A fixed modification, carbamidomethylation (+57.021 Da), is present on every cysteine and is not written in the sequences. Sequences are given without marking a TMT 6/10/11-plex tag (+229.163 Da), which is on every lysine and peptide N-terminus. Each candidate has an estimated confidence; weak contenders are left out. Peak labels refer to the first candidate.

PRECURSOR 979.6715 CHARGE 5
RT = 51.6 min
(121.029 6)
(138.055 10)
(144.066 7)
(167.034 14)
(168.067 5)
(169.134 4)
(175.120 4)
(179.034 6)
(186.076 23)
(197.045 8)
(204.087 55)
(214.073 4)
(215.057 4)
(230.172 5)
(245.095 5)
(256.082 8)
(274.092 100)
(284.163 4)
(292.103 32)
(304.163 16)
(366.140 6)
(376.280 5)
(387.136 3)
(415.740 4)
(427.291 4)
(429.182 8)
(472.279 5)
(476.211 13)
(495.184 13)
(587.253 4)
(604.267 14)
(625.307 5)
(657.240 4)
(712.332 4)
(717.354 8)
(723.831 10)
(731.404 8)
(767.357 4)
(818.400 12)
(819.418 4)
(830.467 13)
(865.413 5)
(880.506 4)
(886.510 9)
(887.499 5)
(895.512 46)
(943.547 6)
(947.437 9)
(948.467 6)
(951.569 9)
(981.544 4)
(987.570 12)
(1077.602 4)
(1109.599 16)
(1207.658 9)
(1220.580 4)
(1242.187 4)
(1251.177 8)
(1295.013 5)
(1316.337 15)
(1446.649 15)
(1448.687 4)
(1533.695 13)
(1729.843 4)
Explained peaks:
m/z 175.120: y1
m/z 304.163: y2
m/z 476.211: y4
m/z 604.267: y5
m/z 717.354: y6
m/z 818.400: y7
m/z 947.437: y8
m/z 1220.580: y10
m/z 1446.649: y12
m/z 723.831: y12(2+)
m/z 1533.695: y13
m/z 767.357: y13(2+)
m/z 865.413: y15(2+)
m/z 1729.843: y29(2+)
m/z 731.404: b4
m/z 830.467: b5
m/z 943.547: b6
m/z 895.512: b12(2+)
m/z 987.570: b14(2+)
m/z 1109.599: b16(2+)
m/z 1207.658: b18(2+)
m/z 1251.177: b19(2+)
m/z 587.253: y5-NH3
m/z 886.510: b12-H2O(2+)
m/z 1242.187: b19-H2O(2+)
m/z 138.055: HexNAc fragment
m/z 144.066: HexNAc fragment
m/z 168.067: HexNAc-2H2O
m/z 186.076: HexNAc-H2O
m/z 204.087: HexNAc
m/z 274.092: NeuAc-H2O
m/z 292.103: NeuAc
m/z 366.140: HexHexNAc
m/z 657.240: HexHexNAcNeuAc
m/z 1316.337: Y0(3+)
m/z 245.095: int. PM(+15.99)
m/z 284.163: int. PVS
m/z 387.136: int. PEC
m/z 429.182: int. PSPM(+15.99)
m/z 625.307: int. PSPM(+15.99)PV
m/z 230.172: intact tag
Peptide: CVLEVISDSLSKPSPM(+15.99)PVSPECLETLQGDER and O-linked sugar of composition HexNAc1Hex1NeuAc2 (+947.323 Da), position not fixed by the fragments [0.90]

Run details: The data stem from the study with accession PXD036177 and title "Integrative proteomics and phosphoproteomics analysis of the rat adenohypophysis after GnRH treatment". The sample derives from Rattus norvegicus. The sample: material: adenohypophysis; multiplexed conditions: negative control and GnRH (gonadorelin) treated. The protein sample was treated with trypsin for digestion. The instrument was Q Exactive HF, and the fragmentation method was HCD.